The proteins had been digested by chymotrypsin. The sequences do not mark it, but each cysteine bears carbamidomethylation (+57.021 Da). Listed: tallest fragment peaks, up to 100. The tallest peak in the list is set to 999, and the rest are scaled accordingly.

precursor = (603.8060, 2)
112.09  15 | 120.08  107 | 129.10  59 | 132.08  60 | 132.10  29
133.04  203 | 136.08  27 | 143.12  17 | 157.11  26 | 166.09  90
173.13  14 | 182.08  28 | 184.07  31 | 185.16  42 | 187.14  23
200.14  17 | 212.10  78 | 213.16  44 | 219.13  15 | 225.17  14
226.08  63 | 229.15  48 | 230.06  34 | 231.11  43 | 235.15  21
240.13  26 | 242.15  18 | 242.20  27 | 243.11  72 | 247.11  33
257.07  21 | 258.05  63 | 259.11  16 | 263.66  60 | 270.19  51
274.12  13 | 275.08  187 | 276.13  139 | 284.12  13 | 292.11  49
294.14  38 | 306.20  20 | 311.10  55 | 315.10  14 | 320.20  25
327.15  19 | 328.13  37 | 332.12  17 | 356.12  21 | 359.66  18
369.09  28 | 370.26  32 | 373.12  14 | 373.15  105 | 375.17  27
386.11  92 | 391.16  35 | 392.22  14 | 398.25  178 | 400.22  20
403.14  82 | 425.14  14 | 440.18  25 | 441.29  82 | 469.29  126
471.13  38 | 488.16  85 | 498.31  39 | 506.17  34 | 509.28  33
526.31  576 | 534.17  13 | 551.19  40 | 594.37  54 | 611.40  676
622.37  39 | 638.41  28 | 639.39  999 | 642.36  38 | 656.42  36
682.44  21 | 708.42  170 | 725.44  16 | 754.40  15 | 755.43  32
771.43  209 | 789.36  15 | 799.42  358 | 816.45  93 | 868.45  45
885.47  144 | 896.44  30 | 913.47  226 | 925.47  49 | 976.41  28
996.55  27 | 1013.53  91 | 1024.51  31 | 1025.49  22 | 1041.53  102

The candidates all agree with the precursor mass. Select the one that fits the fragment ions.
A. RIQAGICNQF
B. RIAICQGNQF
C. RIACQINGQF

Final answer: A, RIQAGICNQF. Looking at matched b and y ions, we get 13 for A, 7 for B and 5 for C.

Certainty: very strong
Labelled peaks: 112.09 = imm R-NH3, 120.08 = imm F, 133.04 = imm C(cam), 166.09 = y1, 242.15 = internal IQ, 242.20 = a2, 243.11 = internal NQ, 263.66 = b5++, 270.19 = b2, 274.12 = internal IC, 275.08 = internal CN, 276.13 = y2-H2O, 294.14 = y2, 320.20 = b6++, 370.26 = a3, 391.16 = y3-NH3, 398.25 = b3, 400.22 = b7++, 403.14 = internal CNQ, 441.29 = a4, 469.29 = b4, 498.31 = a5, 509.28 = b5-NH3, 526.31 = b5, 551.19 = y4-NH3, 611.40 = a6, 622.37 = b6-NH3, 639.39 = b6, 771.43 = a7, 799.42 = b7, 885.47 = a8, 896.44 = b8-NH3, 913.47 = b8, 1013.53 = a9, 1041.53 = b9